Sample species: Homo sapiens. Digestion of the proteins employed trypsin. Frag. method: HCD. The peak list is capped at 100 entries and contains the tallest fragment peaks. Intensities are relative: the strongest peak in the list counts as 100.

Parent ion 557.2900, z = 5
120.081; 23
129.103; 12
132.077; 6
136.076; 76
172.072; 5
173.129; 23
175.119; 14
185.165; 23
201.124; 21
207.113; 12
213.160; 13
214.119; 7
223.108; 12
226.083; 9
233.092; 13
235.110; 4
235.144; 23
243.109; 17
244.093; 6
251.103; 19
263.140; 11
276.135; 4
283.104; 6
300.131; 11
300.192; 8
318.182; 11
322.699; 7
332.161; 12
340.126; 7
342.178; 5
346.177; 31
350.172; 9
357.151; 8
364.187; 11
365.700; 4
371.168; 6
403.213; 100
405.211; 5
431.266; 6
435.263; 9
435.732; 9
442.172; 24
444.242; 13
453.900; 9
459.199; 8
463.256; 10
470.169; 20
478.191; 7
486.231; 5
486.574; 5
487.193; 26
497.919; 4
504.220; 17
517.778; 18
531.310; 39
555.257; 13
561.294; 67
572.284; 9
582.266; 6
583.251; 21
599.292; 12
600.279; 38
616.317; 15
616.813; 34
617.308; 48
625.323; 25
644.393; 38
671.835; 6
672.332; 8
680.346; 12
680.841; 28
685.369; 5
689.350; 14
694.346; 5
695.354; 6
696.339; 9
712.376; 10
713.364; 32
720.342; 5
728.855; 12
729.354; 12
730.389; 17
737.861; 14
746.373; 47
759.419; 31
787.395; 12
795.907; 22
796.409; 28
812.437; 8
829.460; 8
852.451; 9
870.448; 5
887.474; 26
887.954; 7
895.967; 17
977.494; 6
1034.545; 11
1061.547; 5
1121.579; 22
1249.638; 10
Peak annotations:
- 120.081: Imm-F
- 136.076: Imm-Y
- 172.072: b_2
- 173.129: int(SL-CO)
- 175.119: y_1
- 185.165: int(LV-CO)
- 201.124: int(SL)
- 207.113: int(SF-CO)
- 213.160: int(LV)
- 214.119: int(VN)
- 223.108: int(YS-CO)
- 233.092: int(YS-H2O)
- 235.110: int(SF)
- 235.144: int(VY-CO)
- 243.109: int(NQ)
- 244.093: int(QD)
- 251.103: int(YS)
- 263.140: int(VY)
- 276.135: int(FQ)
- 283.104: b_3-NH3
- 300.131: b_3
- 300.192: int(SLV)
- 318.182: int(GFI)
- 322.699: y_5++
- 332.161: int(VYS-H2O)
- 340.126: b_4-NH3
- 342.178: int(VNQ)
- 346.177: int(YSL-H2O)
- 350.172: int(VYS)
- 357.151: b_4
- 364.187: int(YSL)
- 371.168: int(NQQ)
- 403.213: y_3
- 431.266: int(GFIL)
- 435.732: y_7-NH3++
- 444.242: y_7++
- 463.256: int(LVYS)
- 478.191: int(SFQD)
- 487.193: b_5-NH3
- 497.919: y_12+++
- 504.220: b_5
- 517.778: y_8++
- 531.310: y_4
- 561.294: y_9++
- 599.292: b_6-H2O
- 600.279: b_6-NH3
- 616.317: y_10-H2O++
- 616.813: y_10-NH3++
- 617.308: b_6
- 625.323: y_10++
- 644.393: y_5
- 680.346: y_11-H2O++
- 680.841: y_11-NH3++
- 689.350: y_11++
- 712.376: b_7-H2O
- 713.364: b_7-NH3
- 730.389: b_7
- 737.861: y_12-NH3++
- 746.373: y_12++
- 759.419: y_6
- 787.395: y_13-NH3++
- 795.907: y_13++
- 796.409: y_13++ isotope
- 812.437: b_8-NH3
- 829.460: b_8
- 852.451: y_14++
- 870.448: y_7-NH3
- 887.474: y_7
- 895.967: y_15++
- 977.494: y_16++
- 1034.545: y_8
- 1061.547: b_10-H2O
- 1121.579: y_9
- 1249.638: y_10
Peptide call: NGQGFILVYSLVNQQSFQDIKPMR
Estimated probability: 0.90
Bonds covered: 21 of 23 | Measured neutral mass: 2781.414 Da